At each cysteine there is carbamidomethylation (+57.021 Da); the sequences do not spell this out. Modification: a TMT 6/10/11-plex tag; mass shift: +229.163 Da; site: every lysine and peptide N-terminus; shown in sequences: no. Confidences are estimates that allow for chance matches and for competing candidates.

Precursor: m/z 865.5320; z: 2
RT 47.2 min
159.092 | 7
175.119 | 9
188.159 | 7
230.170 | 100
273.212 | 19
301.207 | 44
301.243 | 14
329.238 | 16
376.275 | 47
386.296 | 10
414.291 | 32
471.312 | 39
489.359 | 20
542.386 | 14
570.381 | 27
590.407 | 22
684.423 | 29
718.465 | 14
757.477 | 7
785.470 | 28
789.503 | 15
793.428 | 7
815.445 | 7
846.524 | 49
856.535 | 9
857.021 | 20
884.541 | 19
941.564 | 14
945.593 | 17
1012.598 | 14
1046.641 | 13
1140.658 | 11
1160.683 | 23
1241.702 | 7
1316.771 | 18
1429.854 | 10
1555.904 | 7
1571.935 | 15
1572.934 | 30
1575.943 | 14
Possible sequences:
- ALGVNTVGAQTLK: 99%
Molecular formula: C71[13C]8H138N18[15N]2O22
Monoisotopic mass: 1729.0504 Da
Precursor mass error: -0.5 ppm
Protein's organism: Mus musculus
Precursor neutral mass: 1729.049 Da
Stretches of unproven order: none
Fragment assignments:
m/z 230.170: cleaved tag
m/z 273.212: a1+
m/z 301.207: b1+
m/z 376.275: y1+
m/z 386.296: a2+
m/z 414.291: b2+
m/z 471.312: b3+
m/z 489.359: y2+
m/z 542.386: a4+
m/z 570.381: b4+
m/z 590.407: y3+
m/z 684.423: b5+
m/z 718.465: y4+
m/z 757.477: a6+
m/z 785.470: b6+
m/z 789.503: y5+
m/z 846.524: y6+
m/z 857.021: precursor-NH3++
m/z 884.541: b7+
m/z 941.564: b8+
m/z 945.593: y7+
m/z 1012.598: b9+
m/z 1046.641: y8+
m/z 1140.658: b10+
m/z 1160.683: y9+
m/z 1241.702: b11+
m/z 1316.771: y11+
m/z 1429.854: y12+

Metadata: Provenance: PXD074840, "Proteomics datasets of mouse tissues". Organism(s): Mus musculus. Sample conditions: strain: C57BL/6N; sex: male and female mixed in TMT set. The protease used was trypsin. Instrument = Orbitrap Exploris 240; fragmentation = HCD.